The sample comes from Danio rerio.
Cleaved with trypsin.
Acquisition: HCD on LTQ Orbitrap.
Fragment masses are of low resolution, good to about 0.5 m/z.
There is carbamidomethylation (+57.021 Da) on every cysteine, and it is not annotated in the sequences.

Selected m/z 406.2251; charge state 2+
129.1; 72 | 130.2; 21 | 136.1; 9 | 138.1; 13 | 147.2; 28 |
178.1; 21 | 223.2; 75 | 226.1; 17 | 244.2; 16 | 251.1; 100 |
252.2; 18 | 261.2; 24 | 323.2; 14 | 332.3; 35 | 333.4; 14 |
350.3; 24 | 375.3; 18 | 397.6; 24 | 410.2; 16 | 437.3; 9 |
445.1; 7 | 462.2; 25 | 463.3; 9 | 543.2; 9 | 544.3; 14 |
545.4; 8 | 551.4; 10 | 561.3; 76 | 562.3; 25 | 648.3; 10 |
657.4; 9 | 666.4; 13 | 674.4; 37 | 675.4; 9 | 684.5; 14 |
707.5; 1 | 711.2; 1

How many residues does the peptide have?
Residues: 7.

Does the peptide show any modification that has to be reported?
Negative.

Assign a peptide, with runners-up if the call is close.
HLVSNNK, probability 99%

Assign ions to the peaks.
mz,ion
129.1,y1-18
147.2,y1
223.2,a2
244.2,y2-17
251.1,b2
261.2,y2
332.3,b3-18
350.3,b3
375.3,y3
437.3,b4
445.1,y4-17
462.2,y4
463.3,y4 13C
544.3,y5-17
551.4,b5
561.3,y5
562.3,y5 13C
648.3,b6-17
657.4,y6-17
674.4,y6
675.4,y6 13C